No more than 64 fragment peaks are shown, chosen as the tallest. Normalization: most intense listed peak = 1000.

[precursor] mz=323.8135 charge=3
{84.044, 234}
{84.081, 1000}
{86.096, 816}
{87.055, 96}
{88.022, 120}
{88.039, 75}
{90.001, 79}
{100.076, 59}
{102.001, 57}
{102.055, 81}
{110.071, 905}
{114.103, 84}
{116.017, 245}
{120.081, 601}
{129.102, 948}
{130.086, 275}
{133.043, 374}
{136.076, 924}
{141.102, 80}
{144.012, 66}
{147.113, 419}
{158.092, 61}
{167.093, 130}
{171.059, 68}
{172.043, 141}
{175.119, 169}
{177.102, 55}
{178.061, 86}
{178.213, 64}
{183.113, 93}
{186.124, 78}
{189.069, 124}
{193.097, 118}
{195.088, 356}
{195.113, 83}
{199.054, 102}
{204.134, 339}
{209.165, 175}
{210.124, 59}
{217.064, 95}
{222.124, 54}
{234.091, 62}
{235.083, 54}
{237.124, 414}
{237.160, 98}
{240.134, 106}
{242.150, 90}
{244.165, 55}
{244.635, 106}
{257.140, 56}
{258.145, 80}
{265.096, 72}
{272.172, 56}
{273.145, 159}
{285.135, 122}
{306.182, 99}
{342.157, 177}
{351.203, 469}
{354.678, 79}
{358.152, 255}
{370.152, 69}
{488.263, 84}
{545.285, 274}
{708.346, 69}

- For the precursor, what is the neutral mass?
  Evaluating 3 × (m/z − 1.00728) gives 968.419 Da.

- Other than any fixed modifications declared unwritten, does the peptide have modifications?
  Modified: yes (carbamidomethylation on C1).

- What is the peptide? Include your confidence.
    C(+57.02)TYGHFGK [0.99]

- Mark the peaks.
  imm K-NH3 84.081
imm H 110.071
imm F 120.081
y1-H2O+ 129.102
y1-NH3+ 130.086
a1+ 133.043
imm Y 136.076
y1+ 147.113
y2-H2O+ 186.124
y2+ 204.134
a2+ 234.091
y4++ 244.635
y5++ 273.145
int GHF 342.157
y3+ 351.203
y6++ 354.678
int YGH 358.152
y4+ 488.263
y5+ 545.285
y6+ 708.346